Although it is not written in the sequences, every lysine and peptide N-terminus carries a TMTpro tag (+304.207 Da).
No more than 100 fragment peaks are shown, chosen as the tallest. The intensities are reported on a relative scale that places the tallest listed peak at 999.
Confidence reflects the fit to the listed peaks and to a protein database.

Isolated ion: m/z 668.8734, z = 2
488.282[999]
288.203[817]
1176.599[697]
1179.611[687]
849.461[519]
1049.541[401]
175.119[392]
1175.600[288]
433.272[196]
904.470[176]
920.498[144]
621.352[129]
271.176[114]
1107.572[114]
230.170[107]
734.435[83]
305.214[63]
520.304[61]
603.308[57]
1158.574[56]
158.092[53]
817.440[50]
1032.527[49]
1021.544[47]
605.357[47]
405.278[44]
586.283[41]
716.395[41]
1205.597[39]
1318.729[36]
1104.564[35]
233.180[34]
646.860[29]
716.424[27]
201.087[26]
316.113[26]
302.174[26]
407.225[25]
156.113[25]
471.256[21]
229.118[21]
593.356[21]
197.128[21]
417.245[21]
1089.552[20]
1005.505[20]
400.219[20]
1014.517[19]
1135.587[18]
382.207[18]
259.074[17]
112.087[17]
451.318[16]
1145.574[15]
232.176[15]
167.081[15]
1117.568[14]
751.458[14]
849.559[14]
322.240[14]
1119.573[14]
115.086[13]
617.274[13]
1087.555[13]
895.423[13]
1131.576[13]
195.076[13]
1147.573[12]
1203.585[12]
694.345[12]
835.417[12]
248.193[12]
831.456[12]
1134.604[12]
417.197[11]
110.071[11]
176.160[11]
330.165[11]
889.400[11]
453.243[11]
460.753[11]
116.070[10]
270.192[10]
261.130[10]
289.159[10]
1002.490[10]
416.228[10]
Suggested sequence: QSTLDAEIR
Estimated probability: 99%
Modifications: only the fixed ones | Formula: C50[13C]7H98N14[15N]2O20 | Monoisotopic mass: 1335.7319 Da | Peptide ends: one end was not made by the enzyme
Ion assignments:
112.087,imm R-NH3
158.092,y1-NH3
175.119,y1
201.087,int(AE)
229.118,int(LD)
270.192,y2-H2O
271.176,y2-NH3
288.203,y2
305.214,intact tag
316.113,int(DAE)
330.165,int(TLD)
400.219,y3-NH3
405.278,a1
417.197,int(STLD)
417.245,y3
433.272,b1
471.256,y4-NH3
488.282,y4
520.304,b2
586.283,y5-NH3
593.356,a3
603.308,y5
621.352,b3
716.395,y6
716.424,b4-H2O
734.435,b4
817.440,y7
831.456,b5-H2O
849.461,b5
904.470,y8
920.498,b6
1021.544,a7
1049.541,b7

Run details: The sample comes from Mus musculus. Recorded for this sample: strain: C57BL/6J; genotype: wild type; mixed in run: ages 6, 15, 24 and 30 months. Digest: trypsin. MS instrument: Orbitrap Fusion Lumos.